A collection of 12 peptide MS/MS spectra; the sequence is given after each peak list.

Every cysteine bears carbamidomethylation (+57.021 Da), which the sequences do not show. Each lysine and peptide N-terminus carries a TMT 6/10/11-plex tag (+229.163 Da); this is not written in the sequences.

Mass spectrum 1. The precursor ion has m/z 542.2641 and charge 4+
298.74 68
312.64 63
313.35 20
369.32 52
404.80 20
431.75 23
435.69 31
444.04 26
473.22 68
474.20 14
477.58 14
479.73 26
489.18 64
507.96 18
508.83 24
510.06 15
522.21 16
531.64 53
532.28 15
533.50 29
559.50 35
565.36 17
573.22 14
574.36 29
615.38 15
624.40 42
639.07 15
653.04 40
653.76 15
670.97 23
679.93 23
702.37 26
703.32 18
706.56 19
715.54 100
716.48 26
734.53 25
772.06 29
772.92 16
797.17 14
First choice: AWHLAETEHCGATPSNR
Match confidence: almost certain, 99%
Lower-ranked matches: none found
Calculated monoisotopic mass: 2165.0275 Da
Mass error: -0.1 ppm
Bonds covered: 8 of 16
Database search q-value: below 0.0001
Protein match: Tumor necrosis factor receptor superfamily member 3 (LTBR, P36941)
Protein's organism: Homo sapiens
Residues the ladder does not order: A1-H3, T7-H9, G11-A12, P14-R17
Explained peaks: 312.64 [b3²⁺]; 369.32 [b4²⁺]; 404.80 [b5²⁺ or y11-H2O³⁺]; 431.75 [y8²⁺]; 435.69 [b9³⁺]; 473.22 [y4]; 474.20 [y4 M+1]; 489.18 [b10³⁺]; 531.64 [b12³⁺]; 574.36 [y5]; 615.38 [y11²⁺]; 624.40 [b3]; 653.04 [b9²⁺]; 679.93 [y12²⁺]; 702.37 [y7]; 715.54 [y13²⁺]; 772.06 [y14²⁺]; 797.17 [b12²⁺]

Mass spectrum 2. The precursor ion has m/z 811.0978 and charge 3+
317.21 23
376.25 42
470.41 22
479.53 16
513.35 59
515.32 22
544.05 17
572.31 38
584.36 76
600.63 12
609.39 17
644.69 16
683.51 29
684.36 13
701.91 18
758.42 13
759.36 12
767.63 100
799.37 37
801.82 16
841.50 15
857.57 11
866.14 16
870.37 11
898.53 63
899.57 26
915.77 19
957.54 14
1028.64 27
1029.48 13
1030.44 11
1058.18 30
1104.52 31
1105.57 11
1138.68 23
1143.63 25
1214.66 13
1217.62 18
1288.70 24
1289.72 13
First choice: SPTGPSNSFLANMGGTVAHK
Match confidence: almost certain, 99%
Lower-ranked matches: none found
Calculated monoisotopic mass: 2430.2731 Da
Mass error: -0.6 ppm
Bonds covered: 15 of 19
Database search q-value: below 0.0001
Protein match: Splicing factor 45 (RBM17, Q96I25)
Protein's organism: Homo sapiens
Residues the ladder does not order: P2-T3, P5-N7, G15-T16
Explained peaks: 317.21 [b1]; 376.25 [y1]; 513.35 [y2]; 515.32 [b3]; 572.31 [b4]; 584.36 [y3]; 609.39 [b10²⁺]; 683.51 [y4]; 684.36 [y4 M+1]; 701.91 [b12²⁺]; 758.42 [b13-H2O²⁺]; 767.63 [b13²⁺]; 841.50 [y6]; 866.14 [b16-H2O²⁺]; 870.37 [b7]; 898.53 [y7]; 899.57 [y7 M+1]; 957.54 [b8]; 1028.64 [b19²⁺]; 1058.18 [y19²⁺]; 1104.52 [b9]; 1105.57 [b9 M+1]; 1143.63 [y9]; 1214.66 [y10]; 1217.62 [b10]; 1288.70 [b11]; 1289.72 [b11 M+1]

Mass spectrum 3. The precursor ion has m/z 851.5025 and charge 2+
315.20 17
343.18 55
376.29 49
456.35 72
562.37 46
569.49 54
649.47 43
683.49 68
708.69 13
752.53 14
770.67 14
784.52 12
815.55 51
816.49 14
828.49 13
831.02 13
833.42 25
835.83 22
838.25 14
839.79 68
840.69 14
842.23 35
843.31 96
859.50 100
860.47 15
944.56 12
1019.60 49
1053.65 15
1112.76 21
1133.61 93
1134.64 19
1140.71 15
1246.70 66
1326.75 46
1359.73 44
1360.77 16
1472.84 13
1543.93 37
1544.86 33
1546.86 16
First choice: LLLNCPLSGEK
Match confidence: almost certain, 99%
Lower-ranked matches: none found
Calculated monoisotopic mass: 1700.9901 Da
Mass error: +0.2 ppm
Bonds covered: 8 of 10
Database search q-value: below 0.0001
Protein match: Unhealthy ribosome biogenesis protein 2 homolog (URB2, Q14146)
Protein's organism: Homo sapiens
Residues the ladder does not order: P6-L7, G9-E10
Explained peaks: 315.20 [a1]; 343.18 [b1]; 376.29 [y1]; 456.35 [b2]; 562.37 [y3]; 569.49 [b3]; 649.47 [y4]; 683.49 [b4]; 842.23 [precursor-H2O²⁺]; 859.50 [y6]; 860.47 [y6 M+1]; 1019.60 [y7]; 1053.65 [b7]; 1112.76 [a8]; 1133.61 [y8]; 1134.64 [y8 M+1]; 1140.71 [b8]; 1246.70 [y9]; 1326.75 [b10]; 1359.73 [y10]; 1360.77 [y10 M+1]

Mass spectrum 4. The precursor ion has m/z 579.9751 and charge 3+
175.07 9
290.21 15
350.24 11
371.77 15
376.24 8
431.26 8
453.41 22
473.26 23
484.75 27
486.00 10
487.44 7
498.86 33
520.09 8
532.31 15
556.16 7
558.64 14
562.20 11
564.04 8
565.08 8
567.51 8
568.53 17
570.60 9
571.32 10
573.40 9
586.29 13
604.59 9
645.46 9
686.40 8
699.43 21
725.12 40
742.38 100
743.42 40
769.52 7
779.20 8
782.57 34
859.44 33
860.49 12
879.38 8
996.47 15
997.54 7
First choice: EQVLCHPLLEDR
Match confidence: almost certain, 99%
Lower-ranked matches: none found
Calculated monoisotopic mass: 1736.9082 Da
Mass error: -2.7 ppm
Bonds covered: 9 of 11
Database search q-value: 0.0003
Protein match: Chromodomain-helicase-DNA-binding protein 8 (CHD8, Q9HCK8)
Protein's organism: Homo sapiens
Residues the ladder does not order: E1-Q2, L9-E10
Explained peaks: 175.07 [y1]; 290.21 [y2]; 350.24 [b4²⁺]; 371.77 [y6²⁺]; 431.26 [y7-H2O²⁺]; 487.44 [b2]; 498.86 [b6²⁺]; 520.09 [y8²⁺]; 532.31 [y4]; 586.29 [b3]; 645.46 [y5]; 699.43 [b4]; 725.12 [b10²⁺]; 742.38 [y6]; 743.42 [y6 M+1]; 782.57 [b11²⁺]; 859.44 [b5]; 860.49 [b5 M+1]; 879.38 [y7]; 996.47 [b6]; 997.54 [b6 M+1]

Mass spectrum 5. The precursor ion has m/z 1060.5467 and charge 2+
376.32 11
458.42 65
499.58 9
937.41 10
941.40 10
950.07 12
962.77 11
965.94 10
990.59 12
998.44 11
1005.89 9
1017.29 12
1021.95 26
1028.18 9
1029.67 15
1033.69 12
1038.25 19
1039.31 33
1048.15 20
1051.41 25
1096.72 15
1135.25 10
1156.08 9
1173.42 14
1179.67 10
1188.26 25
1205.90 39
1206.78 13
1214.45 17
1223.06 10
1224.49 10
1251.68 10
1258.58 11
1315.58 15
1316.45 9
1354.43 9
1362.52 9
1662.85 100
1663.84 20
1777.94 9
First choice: IDPENAEFLTALCELR
Match confidence: highly likely, 90%
Lower-ranked matches: none found
Calculated monoisotopic mass: 2119.0822 Da
Mass error: -1.6 ppm
Bonds covered: 5 of 15
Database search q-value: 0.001
Protein match: Interferon-induced protein with tetratricopeptide repeats 5 (IFIT5, Q13325)
Protein's organism: Homo sapiens
Residues the ladder does not order: P3-A6, F8-L9, T10-R16
Explained peaks: 458.42 [b2]; 998.44 [b7]; 1051.41 [precursor-H2O²⁺]; 1251.68 [y10]; 1258.58 [b9]; 1662.85 [y14]; 1663.84 [y14 M+1]; 1777.94 [y15]

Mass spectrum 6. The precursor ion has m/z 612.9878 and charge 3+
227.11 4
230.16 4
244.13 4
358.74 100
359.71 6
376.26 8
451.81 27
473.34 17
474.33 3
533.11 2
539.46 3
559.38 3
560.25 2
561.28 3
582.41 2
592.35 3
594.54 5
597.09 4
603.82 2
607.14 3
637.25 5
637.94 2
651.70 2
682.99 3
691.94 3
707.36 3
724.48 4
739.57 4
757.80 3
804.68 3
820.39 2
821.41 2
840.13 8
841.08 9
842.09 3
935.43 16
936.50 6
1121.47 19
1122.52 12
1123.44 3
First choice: CWMIDADSRPK
Match confidence: almost certain, 99%
Lower-ranked matches: none found
Calculated monoisotopic mass: 1835.9428 Da
Mass error: -0.7 ppm
Bonds covered: 7 of 10
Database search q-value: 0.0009
Residues the ladder does not order: W2-M3, A6-D7, S8-R9
Explained peaks: 358.74 [y4²⁺]; 376.26 [y1]; 451.81 [y6²⁺]; 473.34 [y2]; 474.33 [y2 M+1]; 561.28 [b7²⁺]; 607.14 [precursor-H2O³⁺]; 682.99 [b9²⁺]; 707.36 [b3]; 724.48 [y10²⁺]; 820.39 [b4]; 935.43 [b5]; 936.50 [b5 M+1]; 1121.47 [b7]; 1122.52 [b7 M+1]

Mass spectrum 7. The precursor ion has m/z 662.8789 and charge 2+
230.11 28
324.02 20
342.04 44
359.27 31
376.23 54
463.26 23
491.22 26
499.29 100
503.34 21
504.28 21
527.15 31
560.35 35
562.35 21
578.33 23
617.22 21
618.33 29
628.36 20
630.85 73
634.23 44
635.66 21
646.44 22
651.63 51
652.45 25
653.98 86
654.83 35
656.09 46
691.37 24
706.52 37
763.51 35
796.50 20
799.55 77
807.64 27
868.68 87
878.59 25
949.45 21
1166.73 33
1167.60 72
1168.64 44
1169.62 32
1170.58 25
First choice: EFQEVSK
Match confidence: almost certain, 99%
Lower-ranked matches: none found
Calculated monoisotopic mass: 1323.7440 Da
Mass error: -0.6 ppm
Bonds covered: 5 of 6
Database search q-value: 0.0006
Protein match: Dystonin (DST, Q03001)
Protein's organism: Homo sapiens
Residues the ladder does not order: F2-Q3
Explained peaks: 359.27 [b1]; 376.23 [y1]; 463.26 [y2]; 562.35 [y3]; 617.22 [b3-NH3]; 634.23 [b3]; 653.98 [precursor-H2O²⁺]; 691.37 [y4]; 763.51 [b4]; 949.45 [b6]

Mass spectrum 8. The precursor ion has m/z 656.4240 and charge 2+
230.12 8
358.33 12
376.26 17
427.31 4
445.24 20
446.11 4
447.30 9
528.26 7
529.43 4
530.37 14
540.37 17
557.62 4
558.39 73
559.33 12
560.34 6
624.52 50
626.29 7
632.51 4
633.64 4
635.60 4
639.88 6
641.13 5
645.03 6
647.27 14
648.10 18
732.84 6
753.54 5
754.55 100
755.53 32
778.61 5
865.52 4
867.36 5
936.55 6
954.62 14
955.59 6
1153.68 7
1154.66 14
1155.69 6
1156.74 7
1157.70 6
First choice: QSLPPLAK
Match confidence: almost certain, 99%
Lower-ranked matches: none found
Calculated monoisotopic mass: 1310.8328 Da
Mass error: +0.5 ppm
Bonds covered: 5 of 7
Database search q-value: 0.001
Protein match: Ras association domain-containing protein 8 (RASSF8, Q8NHQ8)
Protein's organism: Homo sapiens
Residues the ladder does not order: P4-L6
Explained peaks: 358.33 [b1]; 376.26 [y1]; 427.31 [b2-H2O]; 445.24 [b2]; 446.11 [b2 M+1]; 447.30 [y2]; 530.37 [a3]; 540.37 [b3-H2O]; 558.39 [b3]; 559.33 [b3 M+1]; 647.27 [precursor-H2O²⁺]; 754.55 [y5]; 755.53 [y5 M+1]; 865.52 [b6]; 936.55 [b7]; 954.62 [y7]; 955.59 [y7 M+1]

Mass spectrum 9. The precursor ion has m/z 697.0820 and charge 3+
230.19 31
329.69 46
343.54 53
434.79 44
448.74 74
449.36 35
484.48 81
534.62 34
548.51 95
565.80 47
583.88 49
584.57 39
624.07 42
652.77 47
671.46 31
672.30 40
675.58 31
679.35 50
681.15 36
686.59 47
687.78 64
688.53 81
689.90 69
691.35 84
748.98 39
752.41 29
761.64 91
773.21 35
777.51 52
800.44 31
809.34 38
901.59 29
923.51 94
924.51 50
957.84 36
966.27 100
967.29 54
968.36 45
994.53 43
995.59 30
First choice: KVPLAQAGCLFTGIR
Match confidence: almost certain, 99%
Lower-ranked matches: none found
Calculated monoisotopic mass: 2088.2283 Da
Mass error: -2.0 ppm
Bonds covered: 7 of 14
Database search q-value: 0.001
Protein match: Arf-GAP with Rho-GAP domain, ANK repeat and PH domain-containing protein 3 (ARAP3, Q8WWN8)
Protein's organism: Homo sapiens
Residues the ladder does not order: P3-A5, G8-L10, F11-G13, I14-R15
Explained peaks: 484.48 [b5²⁺]; 548.51 [b6²⁺]; 583.88 [b7²⁺]; 686.59 [b2]; 691.35 [precursor-H2O³⁺]; 748.98 [b10²⁺]; 752.41 [y14²⁺]; 901.59 [b13²⁺]; 923.51 [y8]; 924.51 [y8 M+1]; 994.53 [y9]; 995.59 [y9 M+1]

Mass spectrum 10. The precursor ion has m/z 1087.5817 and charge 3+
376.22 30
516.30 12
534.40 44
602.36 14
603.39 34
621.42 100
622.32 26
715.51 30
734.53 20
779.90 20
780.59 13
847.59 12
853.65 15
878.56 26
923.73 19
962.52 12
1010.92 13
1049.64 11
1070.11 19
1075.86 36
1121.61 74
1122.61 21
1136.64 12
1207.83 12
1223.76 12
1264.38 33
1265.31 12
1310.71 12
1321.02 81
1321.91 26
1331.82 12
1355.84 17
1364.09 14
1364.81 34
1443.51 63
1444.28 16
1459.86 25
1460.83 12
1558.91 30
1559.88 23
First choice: SATLLYDQPLQVFTGSSSSSDLISGTK
Match confidence: almost certain, 99%
Lower-ranked matches: none found
Calculated monoisotopic mass: 3259.7229 Da
Mass error: +0.1 ppm
Bonds covered: 18 of 26
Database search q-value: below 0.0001
Protein match: Erbin (ERBIN, Q96RT1)
Protein's organism: Homo sapiens
Residues the ladder does not order: S1-L4, D7-Q8, P9-L10, T14-S16, G25-T26
Explained peaks: 376.22 [y1]; 516.30 [y3-H2O or y8-H2O²⁺]; 534.40 [y3]; 602.36 [b4]; 603.39 [y4-H2O]; 621.42 [y4]; 622.32 [y4 M+1]; 715.51 [b5]; 734.53 [y5]; 847.59 [y6]; 853.65 [b13²⁺]; 878.56 [b6]; 923.73 [b15-H2O²⁺]; 962.52 [y7]; 1049.64 [y8]; 1121.61 [b8]; 1122.61 [b8 M+1]; 1136.64 [y9]; 1207.83 [b21²⁺]; 1223.76 [y10]; 1264.38 [b22²⁺]; 1310.71 [y11]; 1321.02 [b23²⁺]; 1331.82 [b10]; 1364.09 [b24²⁺]; 1443.51 [b26²⁺]; 1459.86 [b11]; 1460.83 [b11 M+1]; 1558.91 [b12]; 1559.88 [b12 M+1]

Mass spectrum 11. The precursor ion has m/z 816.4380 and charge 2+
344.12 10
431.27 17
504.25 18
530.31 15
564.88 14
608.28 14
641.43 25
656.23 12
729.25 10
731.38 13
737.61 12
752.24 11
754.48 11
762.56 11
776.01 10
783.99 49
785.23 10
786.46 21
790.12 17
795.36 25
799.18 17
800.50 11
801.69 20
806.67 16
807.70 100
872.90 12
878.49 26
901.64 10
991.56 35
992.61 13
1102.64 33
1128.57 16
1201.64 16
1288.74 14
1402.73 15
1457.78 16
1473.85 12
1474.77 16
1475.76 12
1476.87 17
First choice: NSVSNFLHSLER
Match confidence: almost certain, 99%
Lower-ranked matches: none found
Calculated monoisotopic mass: 1630.8630 Da
Mass error: -1.0 ppm
Bonds covered: 8 of 11
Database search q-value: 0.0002
Protein match: Acetyl-CoA carboxylase 1 (ACACA, Q13085)
Protein's organism: Homo sapiens
Residues the ladder does not order: S4-N5, S9-E11
Explained peaks: 344.12 [b1]; 431.27 [b2]; 504.25 [y4]; 530.31 [b3]; 564.88 [b8²⁺]; 641.43 [y5]; 731.38 [b5]; 754.48 [y6]; 807.70 [precursor-H2O²⁺]; 878.49 [b6]; 901.64 [y7]; 991.56 [b7]; 992.61 [b7 M+1]; 1102.64 [y9]; 1128.57 [b8]; 1201.64 [y10]; 1288.74 [y11]; 1457.78 [b11]

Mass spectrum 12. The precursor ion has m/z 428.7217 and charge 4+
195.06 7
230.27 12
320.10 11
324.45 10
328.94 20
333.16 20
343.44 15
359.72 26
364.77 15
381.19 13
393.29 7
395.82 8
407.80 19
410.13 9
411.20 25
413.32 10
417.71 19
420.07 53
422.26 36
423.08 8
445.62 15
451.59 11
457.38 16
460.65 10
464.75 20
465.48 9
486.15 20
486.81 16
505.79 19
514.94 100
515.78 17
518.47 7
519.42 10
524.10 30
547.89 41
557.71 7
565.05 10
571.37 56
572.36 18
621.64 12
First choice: VQNIGHCFGHSAR
Match confidence: almost certain, 99%
Lower-ranked matches: none found
Calculated monoisotopic mass: 1710.8575 Da
Mass error: +0.1 ppm
Bonds covered: 5 of 12
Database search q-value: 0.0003
Protein match: tRNA (34-2'-O)-methyltransferase regulator WDR6 (WDR6, Q9NNW5)
Protein's organism: Homo sapiens
Residues the ladder does not order: V1-Q2, N3-I4, C7-H10, S11-R13
Explained peaks: 333.16 [y3]; 417.71 [y7²⁺]; 457.38 [b2]; 486.15 [y8²⁺]; 514.94 [y9²⁺]; 571.37 [b3 or y10²⁺]

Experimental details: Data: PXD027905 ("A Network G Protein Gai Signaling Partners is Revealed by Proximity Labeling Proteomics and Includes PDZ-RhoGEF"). Sampled organism(s): Homo sapiens. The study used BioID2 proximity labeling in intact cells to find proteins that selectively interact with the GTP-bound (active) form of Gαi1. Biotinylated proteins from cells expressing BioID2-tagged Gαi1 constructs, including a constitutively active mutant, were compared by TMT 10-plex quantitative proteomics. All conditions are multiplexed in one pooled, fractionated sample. Protein cleavage by trypsin. Peptides were fragmented with CID and the spectra were recorded on Orbitrap Fusion. Low-resolution MS/MS; allow 0.5 m/z on fragment masses.